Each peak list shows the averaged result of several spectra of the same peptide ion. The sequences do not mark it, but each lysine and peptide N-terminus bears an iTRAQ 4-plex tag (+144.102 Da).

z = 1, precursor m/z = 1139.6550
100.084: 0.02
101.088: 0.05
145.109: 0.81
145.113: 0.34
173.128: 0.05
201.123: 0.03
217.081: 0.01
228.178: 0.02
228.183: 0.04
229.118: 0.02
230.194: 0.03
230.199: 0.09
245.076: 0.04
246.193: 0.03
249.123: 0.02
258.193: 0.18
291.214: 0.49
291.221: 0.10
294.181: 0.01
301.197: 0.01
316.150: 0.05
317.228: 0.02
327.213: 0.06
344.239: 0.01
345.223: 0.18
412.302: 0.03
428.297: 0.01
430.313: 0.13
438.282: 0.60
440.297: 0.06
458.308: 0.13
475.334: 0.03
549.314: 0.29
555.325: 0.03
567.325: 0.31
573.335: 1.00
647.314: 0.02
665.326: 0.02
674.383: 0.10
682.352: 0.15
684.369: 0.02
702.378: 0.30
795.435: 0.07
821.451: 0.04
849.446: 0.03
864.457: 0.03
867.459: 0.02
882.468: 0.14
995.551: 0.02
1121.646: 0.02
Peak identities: y(1) (291.214), y(2) (438.282), y(3) (567.325), y(4) (682.352), y(5) (795.435), y(6) (882.468), b(1) (258.193), b(2) (345.223), b(3) (458.308), b(4) (573.335), b(5) (702.378), b(6) (849.446), y(3)-H2O (549.314), y(4)-NH3 (665.326), y(6)-H2O (864.457), b(4)-H2O (555.325), b(5)-H2O (684.369), a(1) (230.199), a(2) (317.228), a(3) (430.313), a(5) (674.383), a(6) (821.451), prec-H2O (1121.646), internal-SL-CO (173.128), internal-SL (201.123), internal-DE-CO (217.081), internal-LD (229.118), internal-DE (245.076), internal-SLD (316.150), intact tag (145.109)
Matches: {"ISLDEFK": "99%"}
Elemental formula: C47[13C]6H86N10[15N]2O15
Calculated mass: 1138.6478 Da
From protein: Endoplasmic reticulum-resident calcium binding protein (ERC, Q8IIR7)
Position in protein: 192-198
Residues the ladder does not order: none

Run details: The material is from Plasmodium falciparum. The spectra were recorded with HCD fragmentation.